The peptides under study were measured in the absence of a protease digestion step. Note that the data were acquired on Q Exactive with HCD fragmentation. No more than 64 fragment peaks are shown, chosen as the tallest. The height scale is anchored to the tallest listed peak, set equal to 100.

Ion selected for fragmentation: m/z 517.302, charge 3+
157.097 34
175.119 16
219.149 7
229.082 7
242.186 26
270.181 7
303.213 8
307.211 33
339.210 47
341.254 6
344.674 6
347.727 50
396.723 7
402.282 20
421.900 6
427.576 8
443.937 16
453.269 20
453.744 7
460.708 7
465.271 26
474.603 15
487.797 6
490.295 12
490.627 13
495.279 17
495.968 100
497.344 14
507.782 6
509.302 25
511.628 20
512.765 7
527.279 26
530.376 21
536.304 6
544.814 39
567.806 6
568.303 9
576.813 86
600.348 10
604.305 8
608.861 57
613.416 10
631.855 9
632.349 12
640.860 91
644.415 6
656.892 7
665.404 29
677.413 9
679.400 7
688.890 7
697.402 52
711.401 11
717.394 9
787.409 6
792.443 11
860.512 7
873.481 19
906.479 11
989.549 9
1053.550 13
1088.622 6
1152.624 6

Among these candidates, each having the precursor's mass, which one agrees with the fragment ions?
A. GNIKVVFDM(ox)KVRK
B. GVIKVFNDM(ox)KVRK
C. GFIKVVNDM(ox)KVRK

GVIKVFNDM(ox)KVRK, labeled B. Matched ions (b and y): 8 for A, 20 for B and 11 for C.

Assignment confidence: confident, 99%
Annotation:
y2 303.213
y3 402.282
y4 530.376
y5 677.413
y5++ 339.210
y6 792.443
y6++ 396.723
y7 906.479
y7++ 453.744
y8 1053.550
y8++ 527.279
y9 1152.624
y9++ 576.813
y10++ 640.860
y10+++ 427.576
y11++ 697.402
y11+++ 465.271
b2 157.097
b3 270.181
b5 497.344
b6 644.415
b8 873.481
y5-CH4SO 613.416
y5-CH4SO++ 307.211
y8-CH4SO 989.549
y8-CH4SO++ 495.279
y9-CH4SO 1088.622
y9-CH4SO++ 544.814
y9-H2O++ 567.806
y9-NH3++ 568.303
y10-CH4SO++ 608.861
y10-H2O++ 631.855
y10-NH3++ 632.349
y11-CH4SO++ 665.404
y11-NH3++ 688.890
a3 242.186
parent-CH4SO+++ 495.968
parent-NH3+++ 511.628
internal-VIK 341.254